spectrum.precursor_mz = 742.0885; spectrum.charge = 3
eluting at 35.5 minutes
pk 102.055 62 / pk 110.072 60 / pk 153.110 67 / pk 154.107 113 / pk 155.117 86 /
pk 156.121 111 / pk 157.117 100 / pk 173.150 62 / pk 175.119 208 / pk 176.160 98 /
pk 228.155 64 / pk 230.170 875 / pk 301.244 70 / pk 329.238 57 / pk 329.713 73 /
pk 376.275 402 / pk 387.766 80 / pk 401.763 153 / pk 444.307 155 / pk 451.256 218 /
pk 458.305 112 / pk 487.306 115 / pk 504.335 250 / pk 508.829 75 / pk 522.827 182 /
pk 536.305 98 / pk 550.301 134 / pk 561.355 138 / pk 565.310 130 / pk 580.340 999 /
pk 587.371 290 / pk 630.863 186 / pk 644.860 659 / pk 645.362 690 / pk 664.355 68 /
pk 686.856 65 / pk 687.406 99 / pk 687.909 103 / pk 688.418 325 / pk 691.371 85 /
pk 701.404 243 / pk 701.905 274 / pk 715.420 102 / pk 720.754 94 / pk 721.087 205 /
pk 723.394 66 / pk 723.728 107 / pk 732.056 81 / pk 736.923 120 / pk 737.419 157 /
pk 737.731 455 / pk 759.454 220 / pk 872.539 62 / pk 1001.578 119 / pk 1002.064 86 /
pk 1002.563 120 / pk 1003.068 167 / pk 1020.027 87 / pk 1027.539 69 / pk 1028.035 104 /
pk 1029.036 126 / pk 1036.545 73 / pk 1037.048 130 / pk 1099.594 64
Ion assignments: 102.055 immonium E; 230.170 whole tag; 376.275 y1; 401.763 b3 2+; 458.305 b4 2+; 487.306 y2-NH3; 504.335 y2; 522.827 b5 2+; 580.340 b6 2+; 587.371 y3-CH4SO; 644.860 b7 2+; 645.362 b7 2+ isotope; 688.418 y4-CH4SO; 701.404 b8 2+; 701.905 b8 2+ isotope; 720.754 precursor-CH4SO 3+; 721.087 precursor-CH4SO 3+ isotope; 736.923 b9 2+; 737.419 b9 2+ isotope; 759.454 y5-CH4SO; 872.539 y6-CH4SO; 1001.578 y7-CH4SO
Interpretation: (tmt)-SK(tmt)QLEDELATM(ox)QK(tmt)
ID confidence: 99%
Close rivals: nothing close
Mods: a TMT 6/10/11-plex tag on the N-terminus, a TMT 6/10/11-plex tag on K2, oxidation on M11 and a TMT 6/10/11-plex tag on K13; Theoretical neutral mass: 2223.2389 Da; Precursor error: +2.1 ppm; Intensity explained: 59%; Cleavages seen: 9 of 12; Species: Mus musculus

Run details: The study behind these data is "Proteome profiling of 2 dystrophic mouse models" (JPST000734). Source species: Mus musculus. Sample conditions: strain: C57BL/6 background; material: tibialis anterior muscle; health: mixed: healthy and Duchenne muscular dystrophy models; multiplexed genotypes: wild type, mdx, mdx52 (3 mice each); fraction: IEF fraction 67. The peptides come from proteins digested with trypsin. For these measurements the instrument was Q Exactive and fragmentation was done by HCD.